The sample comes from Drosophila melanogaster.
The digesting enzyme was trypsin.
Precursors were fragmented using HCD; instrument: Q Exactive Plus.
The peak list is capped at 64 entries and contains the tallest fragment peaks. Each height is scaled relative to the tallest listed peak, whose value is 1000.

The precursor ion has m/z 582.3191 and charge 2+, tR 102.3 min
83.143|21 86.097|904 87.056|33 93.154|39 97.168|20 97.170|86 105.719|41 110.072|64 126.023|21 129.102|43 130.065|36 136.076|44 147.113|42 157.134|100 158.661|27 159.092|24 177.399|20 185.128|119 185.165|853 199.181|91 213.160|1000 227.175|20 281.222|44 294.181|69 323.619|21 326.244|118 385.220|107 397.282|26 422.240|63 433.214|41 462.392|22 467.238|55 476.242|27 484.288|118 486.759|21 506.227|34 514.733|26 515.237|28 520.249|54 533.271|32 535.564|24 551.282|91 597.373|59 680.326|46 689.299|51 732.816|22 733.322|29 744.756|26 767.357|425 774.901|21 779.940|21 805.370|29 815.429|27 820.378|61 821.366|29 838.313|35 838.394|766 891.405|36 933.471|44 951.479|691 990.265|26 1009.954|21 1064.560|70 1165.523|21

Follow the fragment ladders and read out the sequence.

For the precursor at m/z 582.3191 in charge state 2+, the neutral mass is 1162.624 Da.

y ions: C-terminus first, starting mass water plus a proton (19.018):
y1 147.113: +128.095 = K
y2 294.181: +147.068 = F
y3 422.240: +128.059 = Q
y4 551.282: +129.042 = E
y5 680.326: +129.044 = E
y6 767.357: +87.031 = S
y7 838.394: +71.037 = A
y8 951.479: +113.085 = L/I
y9 1064.560: +113.081 = L/I
Taking the last y ion from MH+ leaves 99.07 = V

b ladder, starting at 1.007 for a proton, read from the N-terminus:
b2 213.160: +212.153 = maybe L/I + V; order not shown
b3 326.244: +113.084 = L/I
b4 397.282: +71.038 = A

Matched to VLIASEEQFK, 1162.623 Da calc. The ladders do not distinguish L from I.

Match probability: 99%
Peak identities: {"y1": 147.11, "y2": 294.18, "y3": 422.24, "y4": 551.28, "y5": 680.33, "y6": 767.36, "y7": 838.39, "y8": 951.48, "y8²⁺": 476.24, "y9": 1064.56, "b2": 213.16, "b3": 326.24, "b4": 397.28, "y1-H2O": 129.10, "y4-H2O": 533.27, "y7-H2O": 820.38, "y7-NH3": 821.37, "y8-H2O": 933.47, "y8-H2O²⁺": 467.24, "a2": 185.17, "internal-IA-CO": 157.13, "internal-IA": 185.13, "internal-LI-CO": 199.18, "internal-LI": 227.18, "L/I immonium": 86.10}
Another precursor seems to contribute: RIDVINM[Oxidation]SYGEHANWSNSGR/4 at m/z 581.27, with b3 385.22, y4 433.21, b4 484.29, y5 520.25, b5 597.37, y8 891.41